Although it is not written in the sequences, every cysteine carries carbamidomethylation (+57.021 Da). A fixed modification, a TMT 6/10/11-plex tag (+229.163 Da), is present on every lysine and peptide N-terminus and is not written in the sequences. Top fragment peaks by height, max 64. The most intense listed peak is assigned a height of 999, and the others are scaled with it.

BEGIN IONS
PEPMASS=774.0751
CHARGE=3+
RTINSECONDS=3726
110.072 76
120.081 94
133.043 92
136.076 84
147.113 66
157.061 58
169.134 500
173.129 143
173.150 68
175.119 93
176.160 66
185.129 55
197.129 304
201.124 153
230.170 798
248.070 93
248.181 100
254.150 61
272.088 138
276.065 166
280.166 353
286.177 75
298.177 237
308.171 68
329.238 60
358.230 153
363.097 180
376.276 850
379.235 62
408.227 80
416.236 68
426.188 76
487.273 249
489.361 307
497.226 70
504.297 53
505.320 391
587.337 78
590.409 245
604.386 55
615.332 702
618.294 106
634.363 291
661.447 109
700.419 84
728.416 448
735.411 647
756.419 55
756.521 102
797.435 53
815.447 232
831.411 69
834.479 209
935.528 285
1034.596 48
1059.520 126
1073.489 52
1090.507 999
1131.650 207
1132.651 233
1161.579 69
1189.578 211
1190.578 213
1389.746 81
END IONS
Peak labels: 376.28 -> y1+ +K | 505.32 -> y2+ +E | 634.36 -> y3+ +E | 735.41 -> y4+ +T | 834.48 -> y5+ +V | 935.53 -> y6+ +T | 1034.60 -> y7+ +V | 1131.65 -> y8+ +P | 358.23 -> b1+ +Q | 487.27 -> b2+ +E | 615.33 -> b3+ +Q | 728.42 -> b4+ +I | 815.45 -> b5+ +S | 1090.51 -> b7+ +CD | 1189.58 -> b8+ +V | 797.44 -> b5-H2O+ | 1073.49 -> b7-NH3+ | 587.34 -> a3+ | 700.42 -> a4+ | 1161.58 -> a8+ | 169.13 -> int(VP-CO) | 173.13 -> int(IS-CO) | 197.13 -> int(VP) | 201.12 -> int(IS) | 248.07 -> int(SC) | 276.07 -> int(CD) | 280.17 -> int(PVT-H2O) | 298.18 -> int(PVT) | 363.10 -> int(SCD) | 133.04 -> immonium C(cam) | 230.17 -> whole tag | 1132.65 -> y8+ M+1 | 1190.58 -> b8+ M+1
Peptide matches: {"QEQISCDVPVTVTEEK": "secure, 99%"}
Chemical formula: C93[13C]8H168N22[15N]2O35S; Monoisotopic mass: 2319.2034 Da; Precursor error: +0.0 ppm; Intensity explained: 77%; Cleavages seen: 14 of 15; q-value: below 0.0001; Protein's organism: Drosophila melanogaster; Order taken from the database: C6-D7

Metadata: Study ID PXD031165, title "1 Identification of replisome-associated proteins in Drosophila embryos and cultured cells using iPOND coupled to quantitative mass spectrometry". Sampled organism(s): Drosophila melanogaster. Recorded for this sample: extract: iPOND streptavidin pull-down of EdU-labelled nascent chromatin; multiplexed conditions: EdU pulse and thymidine chase replicates. Proteolysis: trypsin. Frag. method: HCD.